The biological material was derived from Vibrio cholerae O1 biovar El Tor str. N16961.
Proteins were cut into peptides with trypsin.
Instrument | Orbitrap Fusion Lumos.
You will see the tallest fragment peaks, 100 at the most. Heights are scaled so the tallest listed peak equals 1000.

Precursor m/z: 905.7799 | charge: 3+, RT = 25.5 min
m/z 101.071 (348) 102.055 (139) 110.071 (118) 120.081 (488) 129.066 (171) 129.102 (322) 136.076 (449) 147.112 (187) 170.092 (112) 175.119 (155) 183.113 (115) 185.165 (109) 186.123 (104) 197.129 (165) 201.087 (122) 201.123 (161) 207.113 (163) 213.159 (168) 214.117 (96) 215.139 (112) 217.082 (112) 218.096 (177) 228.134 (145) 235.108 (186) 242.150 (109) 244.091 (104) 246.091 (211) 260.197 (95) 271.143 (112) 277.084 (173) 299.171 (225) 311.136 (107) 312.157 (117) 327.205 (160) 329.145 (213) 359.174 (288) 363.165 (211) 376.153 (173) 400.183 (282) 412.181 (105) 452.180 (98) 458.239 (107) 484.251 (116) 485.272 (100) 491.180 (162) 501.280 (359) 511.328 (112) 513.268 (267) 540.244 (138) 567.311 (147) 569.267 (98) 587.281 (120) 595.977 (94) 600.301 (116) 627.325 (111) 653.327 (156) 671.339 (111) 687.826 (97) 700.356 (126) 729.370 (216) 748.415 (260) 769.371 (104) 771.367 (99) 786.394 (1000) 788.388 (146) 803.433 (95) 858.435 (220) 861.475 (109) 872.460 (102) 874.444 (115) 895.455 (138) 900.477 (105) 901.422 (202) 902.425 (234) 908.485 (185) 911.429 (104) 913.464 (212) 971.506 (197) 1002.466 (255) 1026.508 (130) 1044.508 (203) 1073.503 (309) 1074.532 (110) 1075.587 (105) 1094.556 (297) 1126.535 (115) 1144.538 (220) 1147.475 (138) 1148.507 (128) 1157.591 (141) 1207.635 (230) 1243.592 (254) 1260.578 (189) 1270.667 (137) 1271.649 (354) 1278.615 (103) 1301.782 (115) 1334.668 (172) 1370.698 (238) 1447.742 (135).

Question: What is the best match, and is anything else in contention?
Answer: NMITGAAQMDGGILVVAATDGPMPQTR - 99%

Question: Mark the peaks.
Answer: 101.071 imm(Q); 175.119 y1; 218.096 a2; 228.134 int(GGI); 242.150 int(VAA); 246.091 b2; 359.174 b3; 484.251 y4-NH3; 501.280 y4; 729.370 y6; 769.371 b8-H2O; 786.394 y7; 901.422 y8; 1002.466 y9; 1073.503 y10; 1126.535 y11-H2O; 1144.538 y11; 1147.475 b12; 1243.592 y12; 1260.578 b13

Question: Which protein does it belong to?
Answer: Elongation factor Tu-B (tufB, Q9KUZ6), residues 91 to 117.

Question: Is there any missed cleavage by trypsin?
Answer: Count: 0.